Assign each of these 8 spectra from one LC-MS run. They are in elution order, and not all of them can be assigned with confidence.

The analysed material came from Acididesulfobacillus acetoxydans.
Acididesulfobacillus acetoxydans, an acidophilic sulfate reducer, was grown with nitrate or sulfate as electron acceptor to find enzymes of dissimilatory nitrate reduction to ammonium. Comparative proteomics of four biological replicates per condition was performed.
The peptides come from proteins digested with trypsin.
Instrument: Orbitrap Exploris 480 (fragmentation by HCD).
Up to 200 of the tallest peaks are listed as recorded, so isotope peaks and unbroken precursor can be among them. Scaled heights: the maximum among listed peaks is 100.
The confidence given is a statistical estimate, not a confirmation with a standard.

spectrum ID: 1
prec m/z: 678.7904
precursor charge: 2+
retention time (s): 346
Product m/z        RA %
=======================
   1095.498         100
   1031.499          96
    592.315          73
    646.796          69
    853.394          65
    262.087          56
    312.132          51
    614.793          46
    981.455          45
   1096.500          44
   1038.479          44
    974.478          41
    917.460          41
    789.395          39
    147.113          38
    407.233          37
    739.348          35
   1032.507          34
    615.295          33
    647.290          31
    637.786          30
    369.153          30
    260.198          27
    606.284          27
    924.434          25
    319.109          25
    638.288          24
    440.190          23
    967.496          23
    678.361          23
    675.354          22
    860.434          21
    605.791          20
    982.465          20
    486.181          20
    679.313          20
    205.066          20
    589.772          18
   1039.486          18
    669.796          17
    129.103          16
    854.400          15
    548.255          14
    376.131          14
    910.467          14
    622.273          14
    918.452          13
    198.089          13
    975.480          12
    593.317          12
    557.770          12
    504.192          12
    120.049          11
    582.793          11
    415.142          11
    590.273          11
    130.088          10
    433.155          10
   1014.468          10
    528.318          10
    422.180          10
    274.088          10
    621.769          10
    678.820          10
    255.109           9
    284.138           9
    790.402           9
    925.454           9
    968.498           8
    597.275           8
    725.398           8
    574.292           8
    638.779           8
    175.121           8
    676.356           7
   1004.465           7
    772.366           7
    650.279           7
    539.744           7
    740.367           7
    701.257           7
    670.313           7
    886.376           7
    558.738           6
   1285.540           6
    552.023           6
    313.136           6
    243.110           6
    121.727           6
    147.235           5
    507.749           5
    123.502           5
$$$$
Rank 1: GGM(ox)GGGANMGQM(diox)LK [weak]; or GGM(ox)GGGANM(diox)GQMLK [weak]
The doubt is over which residue is modified.
Assigned peaks (top candidate): 1095.498 -> y11, 646.796 -> prec-CH4SO++, 853.394 -> y7, 262.087 -> b3, 312.132 -> b5-CH4SO, 981.455 -> y9, 1096.500 -> y11 13C, 1038.479 -> y10, 147.113 -> y1, 739.348 -> y6, 369.153 -> b6-CH4SO, 260.198 -> y2, 924.434 -> y8, 319.109 -> b4, 440.190 -> b7-CH4SO, 982.465 -> y9 13C, 486.181 -> b7-H2O, 589.772 -> y12-CH4SO++, 1039.486 -> y10 13C, 129.103 -> y1-H2O, 854.400 -> y7 13C, 548.255 -> y11++, 376.131 -> b5, 622.273 -> y12++ 13C, 198.089 -> b3-CH4SO, 504.192 -> b7, 415.142 -> b6-H2O, 590.273 -> y12-CH4SO++ 13C, 130.088 -> y1-NH3, 433.155 -> b6, 621.769 -> y12++, 255.109 -> b4-CH4SO, 650.279 -> y13++, 539.744 -> y11-NH3++, 313.136 -> b5-CH4SO 13C, 243.110 -> GAN internal

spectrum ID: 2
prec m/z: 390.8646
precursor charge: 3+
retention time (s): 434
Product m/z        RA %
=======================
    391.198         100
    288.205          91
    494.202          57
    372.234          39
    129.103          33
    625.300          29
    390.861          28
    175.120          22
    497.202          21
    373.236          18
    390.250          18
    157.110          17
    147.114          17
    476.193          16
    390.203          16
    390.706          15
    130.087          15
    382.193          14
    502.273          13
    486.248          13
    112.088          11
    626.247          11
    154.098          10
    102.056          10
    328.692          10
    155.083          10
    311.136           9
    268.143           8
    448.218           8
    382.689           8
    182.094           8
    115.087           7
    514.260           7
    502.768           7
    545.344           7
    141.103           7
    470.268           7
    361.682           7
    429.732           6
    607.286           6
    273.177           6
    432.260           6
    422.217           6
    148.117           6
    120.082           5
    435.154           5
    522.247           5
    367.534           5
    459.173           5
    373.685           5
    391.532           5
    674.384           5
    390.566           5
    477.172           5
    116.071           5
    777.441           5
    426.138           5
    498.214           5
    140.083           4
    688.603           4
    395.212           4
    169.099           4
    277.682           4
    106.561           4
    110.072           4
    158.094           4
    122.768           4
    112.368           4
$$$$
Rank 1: QAE(-h2o)ADELREK [moderate]; or QAEADE(-h2o)LREK [very weak]; or QAEAD(-h2o)ELREK [very weak]
The doubt is over which residue is modified.
Assigned peaks (top candidate): 129.103 -> y1-H2O, 497.202 -> b5, 147.114 -> y1, 130.087 -> y1-NH3, 486.248 -> y8++, 112.088 -> Imm-R-NH3, 626.247 -> b6, 102.056 -> Imm-E, 328.692 -> y5-H2O++, 311.136 -> b3, 448.218 -> b8++, 182.094 -> b2-H2O, 545.344 -> y4, 273.177 -> y4++, 432.260 -> y3, 422.217 -> y7-NH3++, 674.384 -> y5, 395.212 -> y6++

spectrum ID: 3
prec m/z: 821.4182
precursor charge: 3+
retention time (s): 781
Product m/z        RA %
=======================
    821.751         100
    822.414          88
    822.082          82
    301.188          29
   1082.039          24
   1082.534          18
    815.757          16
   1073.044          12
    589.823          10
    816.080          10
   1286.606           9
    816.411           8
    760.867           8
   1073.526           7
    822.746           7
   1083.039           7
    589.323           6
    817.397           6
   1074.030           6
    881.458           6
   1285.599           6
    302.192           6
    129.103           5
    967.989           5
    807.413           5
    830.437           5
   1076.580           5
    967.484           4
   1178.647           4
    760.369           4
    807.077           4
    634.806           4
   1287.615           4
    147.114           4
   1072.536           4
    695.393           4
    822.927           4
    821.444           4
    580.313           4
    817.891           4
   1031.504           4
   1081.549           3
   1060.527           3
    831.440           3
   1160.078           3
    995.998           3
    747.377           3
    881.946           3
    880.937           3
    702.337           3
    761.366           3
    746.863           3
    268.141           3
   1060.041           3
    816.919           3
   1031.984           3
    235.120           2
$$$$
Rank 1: AAGYRPHTSWSAPHIKGN(deam)GATPGK [moderate]
Assigned peaks: 301.188 -> y3, 815.757 -> prec-NH3+++, 1286.606 -> b12 13C, 589.323 -> y12++, 1285.599 -> b12, 302.192 -> y3 13C, 129.103 -> y1-H2O, 830.437 -> y9, 760.369 -> b14++, 634.806 -> b12-NH3++, 1287.615 -> b12 13C2, 147.114 -> y1, 1072.536 -> b21-H2O++, 580.313 -> y12-H2O++, 1081.549 -> b21++, 831.440 -> y9 13C, 880.937 -> b16++, 702.337 -> y8

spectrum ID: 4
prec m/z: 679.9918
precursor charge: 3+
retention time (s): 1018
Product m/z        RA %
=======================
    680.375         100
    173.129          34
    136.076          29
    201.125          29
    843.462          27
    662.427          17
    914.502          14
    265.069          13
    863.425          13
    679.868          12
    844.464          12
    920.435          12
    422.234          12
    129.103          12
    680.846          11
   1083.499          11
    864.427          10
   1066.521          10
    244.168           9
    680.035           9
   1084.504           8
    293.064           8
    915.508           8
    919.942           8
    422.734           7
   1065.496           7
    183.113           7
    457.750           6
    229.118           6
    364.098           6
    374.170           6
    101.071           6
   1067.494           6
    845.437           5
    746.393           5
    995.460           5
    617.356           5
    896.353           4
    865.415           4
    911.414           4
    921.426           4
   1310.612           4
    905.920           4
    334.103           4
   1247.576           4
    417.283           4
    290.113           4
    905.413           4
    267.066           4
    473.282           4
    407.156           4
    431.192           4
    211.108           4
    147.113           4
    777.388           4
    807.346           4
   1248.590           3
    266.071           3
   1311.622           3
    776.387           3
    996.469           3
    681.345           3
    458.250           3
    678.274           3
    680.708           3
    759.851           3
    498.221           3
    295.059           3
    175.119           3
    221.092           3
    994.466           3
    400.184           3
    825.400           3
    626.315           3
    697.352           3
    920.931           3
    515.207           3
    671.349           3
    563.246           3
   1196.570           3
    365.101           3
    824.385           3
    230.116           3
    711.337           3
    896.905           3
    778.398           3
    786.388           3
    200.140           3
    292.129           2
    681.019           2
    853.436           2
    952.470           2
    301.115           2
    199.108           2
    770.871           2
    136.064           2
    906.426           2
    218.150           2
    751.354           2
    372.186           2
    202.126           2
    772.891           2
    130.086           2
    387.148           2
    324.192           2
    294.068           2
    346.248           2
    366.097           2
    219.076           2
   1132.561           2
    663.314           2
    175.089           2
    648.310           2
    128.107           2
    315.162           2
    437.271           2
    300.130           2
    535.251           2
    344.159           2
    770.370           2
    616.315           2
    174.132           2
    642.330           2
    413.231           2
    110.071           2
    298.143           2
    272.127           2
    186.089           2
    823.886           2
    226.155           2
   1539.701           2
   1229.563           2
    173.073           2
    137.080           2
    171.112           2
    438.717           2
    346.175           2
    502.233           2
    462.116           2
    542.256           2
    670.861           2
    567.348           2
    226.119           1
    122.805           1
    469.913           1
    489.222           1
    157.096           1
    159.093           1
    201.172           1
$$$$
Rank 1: EVYGADGVDW(diox)APEAEAKAK [strong]
Intensity explained: 34%
Order not shown by the fragments: E1-V2, G4-A5, D6-V8, A14-E15
Assigned peaks: 136.076 -> Imm-Y, 201.125 -> a2, 843.462 -> y8, 914.502 -> y9, 844.464 -> y8 13C, 422.234 -> y8++, 129.103 -> y1-H2O, 915.508 -> y9 13C, 422.734 -> y8++ 13C, 457.750 -> y9++, 229.118 -> b2, 374.170 -> b3-H2O, 746.393 -> y7, 617.356 -> y6, 905.920 -> y17++ 13C, 1247.576 -> y11, 417.283 -> y4, 905.413 -> y17++, 407.156 -> YGAD internal, 431.192 -> b4-H2O, 211.108 -> b2-H2O, 147.113 -> y1, 1248.590 -> y11 13C, 458.250 -> y9++ 13C, 759.851 -> y14++, 498.221 -> PEAEA internal, 626.315 -> PEAEAK internal, 824.385 -> y16++ 13C, 896.905 -> y17-NH3++, 200.140 -> y2-H2O, 292.129 -> YGA internal, 301.115 -> GADG internal, 906.426 -> y17++ 13C2, 218.150 -> y2, 751.354 -> y14-NH3++, 202.126 -> a2 13C, 130.086 -> y1-NH3, 387.148 -> DGVD internal, 346.248 -> y3, 1132.561 -> y10, 413.231 -> y8-H2O++, 823.886 -> y16++, 1229.563 -> y11-H2O, 137.080 -> Imm-Y 13C, 502.233 -> b5-H2O, 159.093 -> Imm-W

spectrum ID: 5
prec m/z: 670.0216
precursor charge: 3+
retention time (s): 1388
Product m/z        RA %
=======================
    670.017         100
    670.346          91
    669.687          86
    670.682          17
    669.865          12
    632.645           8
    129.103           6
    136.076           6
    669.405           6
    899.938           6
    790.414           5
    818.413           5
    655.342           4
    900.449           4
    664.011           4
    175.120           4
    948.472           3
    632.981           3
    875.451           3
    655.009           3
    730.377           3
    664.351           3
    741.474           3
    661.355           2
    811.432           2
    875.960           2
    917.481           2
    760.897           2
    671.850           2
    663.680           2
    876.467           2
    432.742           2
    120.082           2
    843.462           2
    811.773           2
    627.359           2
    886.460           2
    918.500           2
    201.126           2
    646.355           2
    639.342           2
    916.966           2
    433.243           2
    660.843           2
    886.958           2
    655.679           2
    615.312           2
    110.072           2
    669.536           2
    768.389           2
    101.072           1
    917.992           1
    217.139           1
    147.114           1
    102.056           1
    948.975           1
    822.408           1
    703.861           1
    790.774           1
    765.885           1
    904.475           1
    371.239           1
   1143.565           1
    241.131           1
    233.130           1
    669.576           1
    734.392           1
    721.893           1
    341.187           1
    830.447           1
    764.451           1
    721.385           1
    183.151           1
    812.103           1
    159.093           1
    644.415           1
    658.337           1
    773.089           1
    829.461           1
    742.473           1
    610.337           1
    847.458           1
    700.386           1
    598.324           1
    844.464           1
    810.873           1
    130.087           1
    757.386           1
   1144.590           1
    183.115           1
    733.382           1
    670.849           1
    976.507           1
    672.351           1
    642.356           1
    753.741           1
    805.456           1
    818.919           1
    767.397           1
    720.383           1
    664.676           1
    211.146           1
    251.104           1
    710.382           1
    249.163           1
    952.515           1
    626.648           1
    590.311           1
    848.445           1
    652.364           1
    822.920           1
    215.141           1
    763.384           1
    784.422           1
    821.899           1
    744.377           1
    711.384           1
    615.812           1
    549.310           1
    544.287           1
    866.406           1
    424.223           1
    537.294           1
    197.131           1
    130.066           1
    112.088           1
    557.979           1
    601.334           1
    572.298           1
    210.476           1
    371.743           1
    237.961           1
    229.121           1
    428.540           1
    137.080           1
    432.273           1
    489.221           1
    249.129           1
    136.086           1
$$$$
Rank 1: TRTLEEVGQEFGVTRER via the M+1 peak [strong]
Intensity explained: 66%
Order not shown by the fragments: T1-R2, T3-L4, Q9-E10, F11-E16
Assigned peaks: 670.017 -> prec+++ 13C, 670.346 -> prec+++ 13C2, 669.687 -> prec+++, 670.682 -> prec+++ 13C3, 664.011 -> prec-NH3+++, 175.120 -> y1, 875.451 -> y15++, 730.377 -> b6, 664.351 -> prec-NH3+++ 13C, 811.432 -> b7-H2O, 875.960 -> y15++ 13C, 663.680 -> prec-H2O+++, 876.467 -> y15++ 13C2, 432.742 -> y7++, 120.082 -> Imm-F, 886.460 -> b8, 639.342 -> y11++, 916.966 -> b16++, 433.243 -> y7++ 13C, 768.389 -> y13++, 101.072 -> Imm-Q, 102.056 -> Imm-E, 703.861 -> y12++, 765.885 -> b14-NH3++, 1143.565 -> b10, 241.131 -> b2-NH3, 829.461 -> b7, 847.458 -> y7-NH3, 700.386 -> y6-NH3, 976.507 -> y8-NH3, 544.287 -> y4-NH3, 424.223 -> y7-NH3++, 112.088 -> Imm-R-NH3, 601.334 -> b5, 572.298 -> b10++

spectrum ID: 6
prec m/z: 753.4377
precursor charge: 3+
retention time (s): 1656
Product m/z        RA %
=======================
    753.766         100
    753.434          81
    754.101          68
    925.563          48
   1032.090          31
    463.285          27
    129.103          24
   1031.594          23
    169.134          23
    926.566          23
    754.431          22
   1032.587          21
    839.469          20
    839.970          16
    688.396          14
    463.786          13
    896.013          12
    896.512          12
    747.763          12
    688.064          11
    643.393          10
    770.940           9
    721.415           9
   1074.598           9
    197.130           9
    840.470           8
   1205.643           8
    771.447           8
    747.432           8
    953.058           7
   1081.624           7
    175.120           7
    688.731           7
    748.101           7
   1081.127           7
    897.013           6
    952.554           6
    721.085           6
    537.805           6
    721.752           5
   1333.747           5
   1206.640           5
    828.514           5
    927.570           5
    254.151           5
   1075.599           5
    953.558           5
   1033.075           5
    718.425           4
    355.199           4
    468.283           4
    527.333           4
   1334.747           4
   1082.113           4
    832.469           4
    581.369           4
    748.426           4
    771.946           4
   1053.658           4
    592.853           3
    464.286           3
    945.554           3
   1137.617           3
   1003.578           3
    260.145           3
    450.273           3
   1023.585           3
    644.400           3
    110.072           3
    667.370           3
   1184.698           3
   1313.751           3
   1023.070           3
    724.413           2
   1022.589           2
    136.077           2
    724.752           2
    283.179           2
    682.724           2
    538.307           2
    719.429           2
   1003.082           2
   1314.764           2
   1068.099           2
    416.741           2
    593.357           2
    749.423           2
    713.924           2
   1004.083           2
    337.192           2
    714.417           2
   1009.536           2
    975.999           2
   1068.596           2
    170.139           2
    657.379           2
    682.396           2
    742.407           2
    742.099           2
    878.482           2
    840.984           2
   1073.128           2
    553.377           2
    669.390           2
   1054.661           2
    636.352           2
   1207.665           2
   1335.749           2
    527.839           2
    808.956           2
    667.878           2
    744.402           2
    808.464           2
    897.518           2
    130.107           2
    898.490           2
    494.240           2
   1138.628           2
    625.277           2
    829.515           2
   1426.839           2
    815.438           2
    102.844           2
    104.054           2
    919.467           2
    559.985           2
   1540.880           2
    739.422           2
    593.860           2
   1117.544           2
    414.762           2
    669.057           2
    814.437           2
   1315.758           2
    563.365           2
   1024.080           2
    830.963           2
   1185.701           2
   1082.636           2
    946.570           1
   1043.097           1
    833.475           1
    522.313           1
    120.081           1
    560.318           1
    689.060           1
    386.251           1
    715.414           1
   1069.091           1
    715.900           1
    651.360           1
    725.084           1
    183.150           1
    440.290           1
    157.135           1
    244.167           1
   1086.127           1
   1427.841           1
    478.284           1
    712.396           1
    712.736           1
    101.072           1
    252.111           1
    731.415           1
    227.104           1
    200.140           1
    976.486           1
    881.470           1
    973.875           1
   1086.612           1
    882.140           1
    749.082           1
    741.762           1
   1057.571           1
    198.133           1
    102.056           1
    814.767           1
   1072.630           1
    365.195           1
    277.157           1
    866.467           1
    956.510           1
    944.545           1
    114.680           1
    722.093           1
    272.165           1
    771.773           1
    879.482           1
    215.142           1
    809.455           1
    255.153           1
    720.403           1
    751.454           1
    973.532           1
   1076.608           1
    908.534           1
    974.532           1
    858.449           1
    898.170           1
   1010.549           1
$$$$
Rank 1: PVGTLLHNIEMKPGKGAQLVR [very strong]
Intensity explained: 86%
Order not shown by the fragments: G16-V20
Assigned peaks: 753.766 -> prec+++ 13C, 753.434 -> prec+++, 754.101 -> prec+++ 13C2, 925.563 -> y9, 1032.090 -> y19++ 13C, 463.285 -> y9++, 1031.594 -> y19++, 169.134 -> a2, 926.566 -> y9 13C, 754.431 -> prec+++ 13C3, 1032.587 -> y19++ 13C2, 839.469 -> y15++, 839.970 -> y15++ 13C, 688.396 -> y19+++ 13C, 463.786 -> y9++ 13C, 896.013 -> y16++, 896.512 -> y16++ 13C, 747.763 -> prec-NH3+++, 688.064 -> y19+++, 643.393 -> y6, 770.940 -> y14++, 721.415 -> y20+++ 13C, 1074.598 -> b10, 197.130 -> b2, 840.470 -> y15++ 13C2, 1205.643 -> b11, 771.447 -> y14++ 13C, 747.432 -> prec-H2O+++, 953.058 -> y17++ 13C, 1081.624 -> y20++ 13C, 175.120 -> y1, 688.731 -> y19+++ 13C2, 748.101 -> prec-NH3+++ 13C, 1081.127 -> y20++, 897.013 -> y16++ 13C2, 952.554 -> y17++, 721.085 -> y20+++, 537.805 -> b10++, 721.752 -> y20+++ 13C2, 1333.747 -> b12, 1206.640 -> b11 13C, 828.514 -> y8, 927.570 -> y9 13C2, 254.151 -> b3, 1075.599 -> b10 13C, 953.558 -> y17++ 13C2, 718.425 -> b7, 355.199 -> b4, 468.283 -> b5, 527.333 -> y10++, 1334.747 -> b12 13C, 832.469 -> b8, 581.369 -> b6, 771.946 -> y14++ 13C2, 1053.658 -> y10, 592.853 -> y11++, 464.286 -> y9++ 13C2, 945.554 -> b9, 1003.578 -> y18++ 13C, 260.145 -> MK internal, 450.273 -> b5-H2O, 644.400 -> y6 13C, 110.072 -> Imm-H, 667.370 -> b12++, 1184.698 -> y11, 1313.751 -> y12, 1023.070 -> y19-NH3++, 1022.589 -> y19-H2O++, 283.179 -> KPG internal, 538.307 -> b10++ 13C, 719.429 -> b7 13C, 1003.082 -> y18++, 1314.764 -> y12 13C, 416.741 -> b8++, 593.357 -> y11++ 13C, 713.924 -> y13++, 1004.083 -> y18++ 13C2, 337.192 -> b4-H2O, 170.139 -> a2 13C, 657.379 -> y12++, 553.377 -> a6, 669.390 -> y18+++ 13C, 1054.661 -> y10 13C, 1335.749 -> b12 13C2, 527.839 -> y10++ 13C, 744.402 -> b14++, 808.464 -> b15++, 897.518 -> y16++ 13C3, 494.240 -> HNIE internal, 829.515 -> y8 13C, 1426.839 -> y13, 815.438 -> b8-NH3, 104.054 -> Imm-M, 1540.880 -> y14, 593.860 -> y11++ 13C2, 414.762 -> y8++, 669.057 -> y18+++, 1315.758 -> y12 13C2, 563.365 -> b6-H2O, 830.963 -> y15-NH3++, 1185.701 -> y11 13C, 833.475 -> b8 13C, 689.060 -> y19+++ 13C3, 386.251 -> y7++, 715.900 -> b13++, 440.290 -> a5, 1427.841 -> y13 13C, 478.284 -> LLHN internal, 101.072 -> Imm-Q, 252.111 -> HN internal, 1057.571 -> b10-NH3, 198.133 -> b2 13C, 102.056 -> Imm-E, 365.195 -> LHN internal, 722.093 -> y20+++ 13C3, 272.165 -> GTL internal, 215.142 -> TL internal, 255.153 -> b3 13C, 1076.608 -> b10 13C2, 908.534 -> y9-NH3

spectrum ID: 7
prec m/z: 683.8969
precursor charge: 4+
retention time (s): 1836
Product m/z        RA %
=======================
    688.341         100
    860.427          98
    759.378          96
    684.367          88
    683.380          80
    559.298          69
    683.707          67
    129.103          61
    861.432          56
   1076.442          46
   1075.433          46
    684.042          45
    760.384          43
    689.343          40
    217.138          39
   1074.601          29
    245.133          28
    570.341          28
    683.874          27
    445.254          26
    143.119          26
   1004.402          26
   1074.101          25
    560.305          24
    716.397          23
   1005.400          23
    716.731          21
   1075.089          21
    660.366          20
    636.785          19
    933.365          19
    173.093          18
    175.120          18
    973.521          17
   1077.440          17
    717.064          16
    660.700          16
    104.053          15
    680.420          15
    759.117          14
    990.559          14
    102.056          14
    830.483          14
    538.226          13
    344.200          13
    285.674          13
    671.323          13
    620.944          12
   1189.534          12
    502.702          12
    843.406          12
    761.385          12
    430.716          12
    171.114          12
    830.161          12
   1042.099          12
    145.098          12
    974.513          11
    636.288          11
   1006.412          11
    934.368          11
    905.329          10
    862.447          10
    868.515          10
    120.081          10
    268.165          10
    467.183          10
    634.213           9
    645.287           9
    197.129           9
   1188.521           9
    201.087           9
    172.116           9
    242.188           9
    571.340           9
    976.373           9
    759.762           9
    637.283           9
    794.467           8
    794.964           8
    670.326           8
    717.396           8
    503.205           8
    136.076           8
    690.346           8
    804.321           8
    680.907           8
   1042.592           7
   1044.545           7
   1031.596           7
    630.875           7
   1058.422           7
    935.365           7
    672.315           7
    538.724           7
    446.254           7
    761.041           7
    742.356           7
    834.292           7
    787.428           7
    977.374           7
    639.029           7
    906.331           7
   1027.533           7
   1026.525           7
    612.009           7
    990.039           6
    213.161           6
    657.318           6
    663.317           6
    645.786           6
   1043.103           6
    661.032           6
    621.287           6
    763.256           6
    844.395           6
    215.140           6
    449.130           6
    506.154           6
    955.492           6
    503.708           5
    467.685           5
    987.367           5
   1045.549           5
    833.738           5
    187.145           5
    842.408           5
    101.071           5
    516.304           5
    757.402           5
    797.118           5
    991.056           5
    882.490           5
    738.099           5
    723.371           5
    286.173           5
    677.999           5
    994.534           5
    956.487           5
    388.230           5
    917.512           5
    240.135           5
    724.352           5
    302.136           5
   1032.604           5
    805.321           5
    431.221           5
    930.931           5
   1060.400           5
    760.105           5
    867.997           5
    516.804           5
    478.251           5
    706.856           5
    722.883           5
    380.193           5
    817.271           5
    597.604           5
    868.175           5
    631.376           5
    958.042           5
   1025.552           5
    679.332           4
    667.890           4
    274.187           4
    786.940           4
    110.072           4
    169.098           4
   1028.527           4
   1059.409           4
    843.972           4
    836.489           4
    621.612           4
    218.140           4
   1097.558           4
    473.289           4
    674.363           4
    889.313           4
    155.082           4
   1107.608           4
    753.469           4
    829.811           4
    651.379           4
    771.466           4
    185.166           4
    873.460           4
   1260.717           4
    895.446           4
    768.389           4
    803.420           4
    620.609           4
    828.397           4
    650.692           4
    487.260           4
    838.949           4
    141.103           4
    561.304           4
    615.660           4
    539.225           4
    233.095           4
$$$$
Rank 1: MLVLKPAPFM(ox)DIVTKYGIKPGAVAR via the M+1 peak [strong]
Intensity explained: 18%
Order not shown by the fragments: M1-L2, L4-K5, P8-F9, D11-I12, Y16-K19, G21-A24
Assigned peaks: 217.138 -> a2, 1074.601 -> y20++ 13C, 245.133 -> b2, 570.341 -> y6, 1074.101 -> y20++, 716.397 -> y20+++, 716.731 -> y20+++ 13C, 660.366 -> y18+++, 175.120 -> y1, 717.064 -> y20+++ 13C2, 660.700 -> y18+++ 13C, 104.053 -> Imm-M, 680.420 -> y13++, 344.200 -> b3, 285.674 -> y6++, 120.081 -> Imm-F, 571.340 -> y6 13C, 794.467 -> y15++, 794.964 -> y15++ 13C, 717.396 -> y20+++ 13C3, 136.076 -> Imm-Y, 1031.596 -> y10, 630.875 -> y12++, 990.039 -> y18++, 661.032 -> y18+++ 13C2, 516.304 -> y10++, 286.173 -> y6++ 13C, 1032.604 -> y10 13C, 867.997 -> y16++, 516.804 -> y10++ 13C, 631.376 -> y12++ 13C, 958.042 -> y18-CH4SO++, 1025.552 -> y19++, 786.940 -> b14++, 218.140 -> a2 13C, 473.289 -> y5, 753.469 -> b7, 829.811 -> y23+++

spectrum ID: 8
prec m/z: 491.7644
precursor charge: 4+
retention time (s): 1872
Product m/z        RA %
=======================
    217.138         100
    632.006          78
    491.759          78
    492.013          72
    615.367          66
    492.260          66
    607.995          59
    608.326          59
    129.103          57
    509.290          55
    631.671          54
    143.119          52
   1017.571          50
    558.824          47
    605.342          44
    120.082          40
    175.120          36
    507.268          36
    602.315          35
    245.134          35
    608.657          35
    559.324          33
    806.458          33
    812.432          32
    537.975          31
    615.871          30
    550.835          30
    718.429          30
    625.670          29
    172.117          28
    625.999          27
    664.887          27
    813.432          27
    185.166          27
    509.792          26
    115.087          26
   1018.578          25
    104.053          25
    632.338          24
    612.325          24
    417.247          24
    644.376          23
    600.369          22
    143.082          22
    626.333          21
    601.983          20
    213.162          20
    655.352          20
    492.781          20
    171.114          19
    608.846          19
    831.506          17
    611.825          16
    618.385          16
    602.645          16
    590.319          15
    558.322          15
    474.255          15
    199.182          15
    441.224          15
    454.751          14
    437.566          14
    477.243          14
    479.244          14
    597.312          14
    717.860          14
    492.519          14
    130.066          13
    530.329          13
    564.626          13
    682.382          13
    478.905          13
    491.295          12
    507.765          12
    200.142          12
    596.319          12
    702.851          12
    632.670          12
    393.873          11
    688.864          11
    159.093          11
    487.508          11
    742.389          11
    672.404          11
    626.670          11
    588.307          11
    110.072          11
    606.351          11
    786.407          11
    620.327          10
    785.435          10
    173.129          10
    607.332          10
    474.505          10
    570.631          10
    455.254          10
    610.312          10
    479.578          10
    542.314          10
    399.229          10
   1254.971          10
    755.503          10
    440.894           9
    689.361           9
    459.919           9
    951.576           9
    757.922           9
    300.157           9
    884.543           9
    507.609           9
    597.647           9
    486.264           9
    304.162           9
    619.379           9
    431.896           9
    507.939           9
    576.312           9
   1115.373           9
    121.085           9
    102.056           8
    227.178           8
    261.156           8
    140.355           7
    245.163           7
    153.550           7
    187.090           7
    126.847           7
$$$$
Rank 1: AAIRNESAKDLLNLLER plus a calcium ion in place of two protons (+37.947 Da), site not determined [strong]
Assigned peaks: 632.006 -> y16+++ 13C, 607.995 -> y15+++, 608.326 -> y15+++ 13C, 509.290 -> b5-NH3, 631.671 -> y16+++, 175.120 -> y1, 608.657 -> y15+++ 13C2, 115.087 -> a2, 632.338 -> y16+++ 13C2, 612.325 -> y10++ 13C, 417.247 -> y3, 644.376 -> y5, 143.082 -> b2, 655.352 -> b6, 611.825 -> y10++, 441.224 -> b12+++ 13C, 479.244 -> b13+++ 13C, 597.312 -> b16+++, 717.860 -> b13++, 530.329 -> y4, 478.905 -> b13+++, 632.670 -> y16+++ 13C3, 487.508 -> prec-NH3++++, 742.389 -> b7, 479.578 -> b13+++ 13C2, 440.894 -> b12+++, 597.647 -> b16+++ 13C, 304.162 -> y2, 576.312 -> y9++, 102.056 -> Imm-E